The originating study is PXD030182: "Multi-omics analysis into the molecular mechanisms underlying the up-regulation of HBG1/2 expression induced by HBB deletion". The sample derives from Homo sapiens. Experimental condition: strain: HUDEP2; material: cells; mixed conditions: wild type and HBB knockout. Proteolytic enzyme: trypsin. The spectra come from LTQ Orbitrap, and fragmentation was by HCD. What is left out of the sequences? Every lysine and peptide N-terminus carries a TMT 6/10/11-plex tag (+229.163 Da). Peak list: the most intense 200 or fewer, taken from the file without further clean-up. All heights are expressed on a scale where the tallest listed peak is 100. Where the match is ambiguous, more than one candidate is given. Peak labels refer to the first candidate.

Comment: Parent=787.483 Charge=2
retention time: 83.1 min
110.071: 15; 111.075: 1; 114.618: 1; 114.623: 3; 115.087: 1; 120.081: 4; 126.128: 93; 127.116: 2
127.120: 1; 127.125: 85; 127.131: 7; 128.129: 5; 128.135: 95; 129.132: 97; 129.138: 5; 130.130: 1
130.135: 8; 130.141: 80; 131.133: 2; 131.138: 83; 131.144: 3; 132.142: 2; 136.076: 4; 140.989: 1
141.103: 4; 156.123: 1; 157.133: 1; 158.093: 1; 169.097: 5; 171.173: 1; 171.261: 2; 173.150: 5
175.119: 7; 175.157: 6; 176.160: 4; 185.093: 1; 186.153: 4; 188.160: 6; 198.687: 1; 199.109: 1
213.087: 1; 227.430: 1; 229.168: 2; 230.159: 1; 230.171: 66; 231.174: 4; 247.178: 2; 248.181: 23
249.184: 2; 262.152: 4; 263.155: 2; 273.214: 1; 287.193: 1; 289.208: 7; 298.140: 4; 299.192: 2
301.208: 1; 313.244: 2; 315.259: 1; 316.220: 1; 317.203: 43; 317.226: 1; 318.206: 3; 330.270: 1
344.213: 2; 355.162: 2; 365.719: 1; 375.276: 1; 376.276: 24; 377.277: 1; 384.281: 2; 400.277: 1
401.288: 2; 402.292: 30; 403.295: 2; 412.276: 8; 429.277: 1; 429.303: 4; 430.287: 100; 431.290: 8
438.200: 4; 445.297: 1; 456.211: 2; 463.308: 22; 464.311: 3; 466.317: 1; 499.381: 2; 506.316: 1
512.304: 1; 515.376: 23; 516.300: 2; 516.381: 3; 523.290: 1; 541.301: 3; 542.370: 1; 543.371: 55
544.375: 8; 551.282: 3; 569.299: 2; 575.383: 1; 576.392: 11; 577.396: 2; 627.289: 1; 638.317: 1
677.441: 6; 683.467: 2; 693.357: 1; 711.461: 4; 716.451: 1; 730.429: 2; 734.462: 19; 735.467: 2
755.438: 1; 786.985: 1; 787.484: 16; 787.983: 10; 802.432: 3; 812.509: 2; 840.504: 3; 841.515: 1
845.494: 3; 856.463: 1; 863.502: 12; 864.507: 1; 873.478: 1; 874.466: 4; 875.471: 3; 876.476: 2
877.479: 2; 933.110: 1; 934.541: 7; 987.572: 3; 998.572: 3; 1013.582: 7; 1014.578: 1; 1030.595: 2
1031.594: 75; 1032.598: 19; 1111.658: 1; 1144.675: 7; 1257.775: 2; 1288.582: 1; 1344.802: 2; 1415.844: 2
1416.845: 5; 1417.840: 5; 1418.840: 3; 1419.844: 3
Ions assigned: reporter 126.128, reporter 127.120, reporter 127.125, reporter 127.131, reporter 128.129, reporter 128.135, reporter 129.132, reporter 129.138, reporter 130.130, reporter 130.135, reporter 130.141, reporter 131.133, reporter 131.138, reporter 131.144, reporter iso1 132.142, int(PA-CO) 141.103, int(PA) 169.097, whole tag 230.171, whole tag iso1 231.174, a1 289.208, int(PAE) 298.140, b1 317.203, b1 iso1 318.206, int(PAEG) 355.162, y1 376.276, y1 iso1 377.277, a2 402.292, a2 iso1 403.295, b2-H2O 412.276, b2 430.287, b2 iso1 431.290, y2-H2O 445.297, int(PAEGT) 456.211, y2 463.308, y2 iso1 464.311, a3 515.376, y8 2+ 516.300, a3 iso1 516.381, b3 543.371, b3 iso1 544.375, y3 576.392, y3 iso1 577.396, y4 677.441, a5 683.467, b5 711.461, y5-H2O 716.451, y5 734.462, y5 iso1 735.467, precursor 2+ 787.484, precursor 2+ iso1 787.983, a6 812.509, b6 840.504, b6 iso1 841.515, y6-H2O 845.494, y6 863.502, y6 iso1 864.507, y7 934.541, b8 998.572, y8-H2O 1013.582, y8-H2O iso1 1014.578, y8 1031.594, y8 iso1 1032.598, b9 1111.658, y9 1144.675
Possible peptides:
1. SLIPAEGTLSK: 0.99
Cleavages seen: 10 of 10 | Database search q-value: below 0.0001 | Protein match: RNA-binding protein 34 (RBM34, P42696) | Position in protein: 218-228 | Organism: Homo sapiens | Precursor neutral mass: 1572.951 Da | Order not shown by the fragments: none